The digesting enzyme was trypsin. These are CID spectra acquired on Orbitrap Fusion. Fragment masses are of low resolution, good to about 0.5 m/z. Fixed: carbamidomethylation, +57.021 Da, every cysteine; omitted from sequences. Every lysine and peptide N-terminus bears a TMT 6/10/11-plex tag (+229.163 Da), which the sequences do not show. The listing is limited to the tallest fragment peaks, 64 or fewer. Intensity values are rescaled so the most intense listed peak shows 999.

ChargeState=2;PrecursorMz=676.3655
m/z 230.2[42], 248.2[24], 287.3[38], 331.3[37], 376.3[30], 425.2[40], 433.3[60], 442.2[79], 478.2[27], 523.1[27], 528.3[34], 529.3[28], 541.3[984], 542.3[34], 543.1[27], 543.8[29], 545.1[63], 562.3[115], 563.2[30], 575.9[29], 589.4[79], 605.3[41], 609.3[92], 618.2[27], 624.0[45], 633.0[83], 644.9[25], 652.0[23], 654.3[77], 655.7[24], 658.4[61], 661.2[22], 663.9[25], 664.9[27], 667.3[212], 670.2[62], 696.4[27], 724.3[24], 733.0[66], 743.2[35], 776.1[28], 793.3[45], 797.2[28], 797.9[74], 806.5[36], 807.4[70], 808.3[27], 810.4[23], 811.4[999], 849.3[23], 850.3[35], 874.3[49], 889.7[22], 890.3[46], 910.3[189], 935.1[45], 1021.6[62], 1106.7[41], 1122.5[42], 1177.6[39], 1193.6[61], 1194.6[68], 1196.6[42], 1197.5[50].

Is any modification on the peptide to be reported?
No, nothing to report.

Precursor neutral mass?
Taking the proton mass 1.00728 off the m/z and then multiplying by 2 gives 1350.716 Da.

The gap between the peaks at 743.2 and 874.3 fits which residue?
Between the peaks lies a gap of 131.1, matching methionine (M), for which the residue mass is 131.0.

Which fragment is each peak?
y4 442.2 | y5 +V 541.3 | y7 +SD 743.2 | y8 +M 874.3 | y9 +F 1021.6 | b1 +T 331.3 | b2 +F 478.2 | b3 +M 609.3 | b4 +S 696.4 | b5 +D 811.4 | b6 +V 910.3 | b8 +PV 1106.7 | b9 +A 1177.6 | y4-NH3 425.2 | b5-H2O 793.3 | p-H2O++ 667.3 | y5 isotope 542.3

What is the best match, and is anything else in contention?
TFMSDVPVAR
Match probability: 0.99
Alternatives: none

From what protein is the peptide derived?
Uncharacterized protein (PAPYR_6590, A0ABQ8UEW2), residues 363 to 372.

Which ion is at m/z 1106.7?
m/z 1106.7, ion b8, the first 8 residues (TFMSDVPV), charge 1+.